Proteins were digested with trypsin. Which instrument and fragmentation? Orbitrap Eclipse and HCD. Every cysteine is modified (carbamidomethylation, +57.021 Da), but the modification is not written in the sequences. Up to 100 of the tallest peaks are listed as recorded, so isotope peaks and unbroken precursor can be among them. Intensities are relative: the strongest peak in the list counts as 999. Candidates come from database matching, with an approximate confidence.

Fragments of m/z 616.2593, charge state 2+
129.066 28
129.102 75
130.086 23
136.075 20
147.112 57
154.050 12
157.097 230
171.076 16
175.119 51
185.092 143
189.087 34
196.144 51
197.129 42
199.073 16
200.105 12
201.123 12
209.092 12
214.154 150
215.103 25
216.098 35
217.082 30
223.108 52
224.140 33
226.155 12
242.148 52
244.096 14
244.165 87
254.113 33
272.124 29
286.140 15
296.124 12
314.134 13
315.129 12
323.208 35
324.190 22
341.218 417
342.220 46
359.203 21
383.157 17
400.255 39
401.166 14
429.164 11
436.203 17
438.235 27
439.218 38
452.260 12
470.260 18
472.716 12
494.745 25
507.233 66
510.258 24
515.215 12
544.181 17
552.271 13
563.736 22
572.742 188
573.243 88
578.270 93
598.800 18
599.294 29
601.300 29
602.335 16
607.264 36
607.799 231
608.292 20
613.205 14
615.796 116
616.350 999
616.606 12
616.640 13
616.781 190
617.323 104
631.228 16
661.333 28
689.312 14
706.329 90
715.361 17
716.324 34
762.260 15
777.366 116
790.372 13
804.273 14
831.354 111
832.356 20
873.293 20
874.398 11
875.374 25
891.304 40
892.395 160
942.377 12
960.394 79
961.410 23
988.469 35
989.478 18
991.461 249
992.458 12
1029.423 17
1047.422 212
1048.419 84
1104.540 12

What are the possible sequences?
* SPSEDDMEPPK | 0.99

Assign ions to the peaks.
- 129.102: y1-H2O
- 130.086: y1-NH3
- 147.112: y1
- 157.097: a2
- 185.092: b2
- 189.087: internal SE-CO
- 199.073: internal SE-H2O
- 217.082: internal SE
- 226.155: y2-H2O
- 244.165: y2
- 254.113: b3-H2O
- 272.124: b3
- 296.124: internal PSE-H2O
- 314.134: internal PSE
- 323.208: y3-H2O
- 324.190: y3-NH3
- 341.218: y3
- 342.220: y3 13C
- 383.157: b4-H2O
- 401.166: b4
- 470.260: y4
- 515.215: y9-H2O++
- 563.736: y10-H2O++
- 572.742: y10++
- 573.243: y10++ 13C
- 601.300: y5
- 613.205: b6-H2O
- 716.324: y6
- 762.260: b7
- 831.354: y7
- 832.356: y7 13C
- 873.293: b8-H2O
- 891.304: b8
- 942.377: y8-H2O
- 960.394: y8
- 1029.423: y9-H2O
- 1047.422: y9
- 1048.419: y9 13C

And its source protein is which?
Nucleolar RNA helicase 2 (LOC100774208, A0A8C2MB35), residues 59 to 69 (not unique: other genes encoding it, 1).

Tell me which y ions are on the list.
y1, y2, y3, y4, y5, y6, y7, y8, y9 and y10.

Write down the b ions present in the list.
b2, b3, b4, b7 and b8.